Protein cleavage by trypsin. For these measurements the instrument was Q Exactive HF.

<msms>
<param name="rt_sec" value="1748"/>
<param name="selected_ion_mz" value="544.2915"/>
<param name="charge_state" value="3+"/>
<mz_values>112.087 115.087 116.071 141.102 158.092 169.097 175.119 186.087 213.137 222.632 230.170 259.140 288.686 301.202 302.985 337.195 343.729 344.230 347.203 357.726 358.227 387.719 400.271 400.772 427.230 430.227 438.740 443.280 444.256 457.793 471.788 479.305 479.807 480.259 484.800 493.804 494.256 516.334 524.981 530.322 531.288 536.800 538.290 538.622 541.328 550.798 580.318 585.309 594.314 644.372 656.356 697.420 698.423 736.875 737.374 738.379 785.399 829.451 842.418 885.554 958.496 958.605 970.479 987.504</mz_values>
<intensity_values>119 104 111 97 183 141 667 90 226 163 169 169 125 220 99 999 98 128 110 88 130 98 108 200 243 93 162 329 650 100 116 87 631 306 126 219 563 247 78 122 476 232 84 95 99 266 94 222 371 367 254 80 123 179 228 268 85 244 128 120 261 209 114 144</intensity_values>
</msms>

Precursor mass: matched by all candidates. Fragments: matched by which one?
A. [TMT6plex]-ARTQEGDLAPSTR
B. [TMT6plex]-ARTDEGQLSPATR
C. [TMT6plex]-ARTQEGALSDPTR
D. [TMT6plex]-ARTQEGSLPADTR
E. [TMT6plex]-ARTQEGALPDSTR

B fits best. b and y ions matched: 7 for A, 14 for B, 2 for C, 4 for D and 2 for E.

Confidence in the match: 0.99
Annotation:
y1	175.12
y3	347.20
y4	444.26
y4^2+	222.63
y5	531.29
y6	644.37
y8	829.45
y9	958.50
b4^2+	337.20
b6^2+	430.23
b7	987.50
b7^2+	494.26
b8^2+	550.80
b9^2+	594.31
y1-NH3	158.09
y2-NH3	259.14
y4-NH3	427.23
b3-NH3	541.33
b4-NH3	656.36
b5-NH3	785.40
b6-NH3	842.42
b7-NH3	970.48
b9-H2O^2+	585.31
prec-H2O^3+	538.29
prec-NH3^3+	538.62
internal-PA-CO	141.10
internal-PA	169.10
internal-GQ	186.09
Imm-R-NH3	112.09
cleaved tag	230.17